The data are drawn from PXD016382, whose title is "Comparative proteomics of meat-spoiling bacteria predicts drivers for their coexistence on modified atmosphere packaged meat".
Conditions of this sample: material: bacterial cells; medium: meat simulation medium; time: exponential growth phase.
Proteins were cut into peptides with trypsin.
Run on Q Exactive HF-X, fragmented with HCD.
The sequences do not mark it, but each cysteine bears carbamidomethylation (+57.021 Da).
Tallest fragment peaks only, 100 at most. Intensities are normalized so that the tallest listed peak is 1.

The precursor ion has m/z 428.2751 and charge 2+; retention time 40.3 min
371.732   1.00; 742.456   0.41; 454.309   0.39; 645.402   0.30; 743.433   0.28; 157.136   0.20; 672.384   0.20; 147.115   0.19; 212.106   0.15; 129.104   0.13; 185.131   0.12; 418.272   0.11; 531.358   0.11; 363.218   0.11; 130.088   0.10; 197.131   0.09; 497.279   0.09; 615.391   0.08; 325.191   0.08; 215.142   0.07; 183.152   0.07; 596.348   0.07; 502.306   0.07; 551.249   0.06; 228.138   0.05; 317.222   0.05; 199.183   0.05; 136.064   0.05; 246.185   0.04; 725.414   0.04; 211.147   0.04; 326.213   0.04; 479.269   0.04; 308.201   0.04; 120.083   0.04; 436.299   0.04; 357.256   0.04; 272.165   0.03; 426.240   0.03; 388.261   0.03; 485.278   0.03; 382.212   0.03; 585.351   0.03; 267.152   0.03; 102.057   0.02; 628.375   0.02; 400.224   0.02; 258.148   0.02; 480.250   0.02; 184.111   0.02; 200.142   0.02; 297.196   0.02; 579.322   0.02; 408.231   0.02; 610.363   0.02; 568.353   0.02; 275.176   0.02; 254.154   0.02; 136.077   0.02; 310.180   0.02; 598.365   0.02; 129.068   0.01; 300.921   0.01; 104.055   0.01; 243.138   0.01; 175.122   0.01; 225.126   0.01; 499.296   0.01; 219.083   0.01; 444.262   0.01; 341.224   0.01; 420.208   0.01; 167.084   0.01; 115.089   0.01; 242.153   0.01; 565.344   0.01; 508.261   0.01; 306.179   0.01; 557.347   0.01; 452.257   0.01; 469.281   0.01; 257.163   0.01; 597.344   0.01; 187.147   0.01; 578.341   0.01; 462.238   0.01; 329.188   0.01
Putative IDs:
1. IPNITAVK (prob. 0.99)
Chemical formula: C39H70N10O11
Theoretical neutral mass: 854.5226 Da
Precursor mass error: +15.3 ppm
Backbone bonds with an ion: 7 of 7
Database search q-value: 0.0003
Measured neutral mass: 854.536 Da
Order not shown by the fragments: none
Fragment ions: y1-H2O = 129.104, y1-NH3 = 130.088, y1 = 147.115, a2 = 183.152, internal-PN-CO = 184.111, internal-IT-CO = 187.147, internal-IT-H2O = 197.131, internal-NI-CO = 200.142, b2 = 211.147, internal-PN = 212.106, internal-IT = 215.142, internal-NI = 228.138, y2 = 246.185, internal-TAV-H2O = 254.154, internal-TAV = 272.165, a3 = 297.196, y3 = 317.222, b3 = 325.191, internal-NIT = 329.188, y7-NH3^2 = 363.218, y7^2 = 371.732, internal-NITA = 400.224, y4 = 418.272, internal-PNIT = 426.240, internal-PNITA = 497.279, y5 = 531.358, internal-PNITAV = 596.348, b6 = 610.363, y6-NH3 = 628.375, y6 = 645.402, y7 = 742.456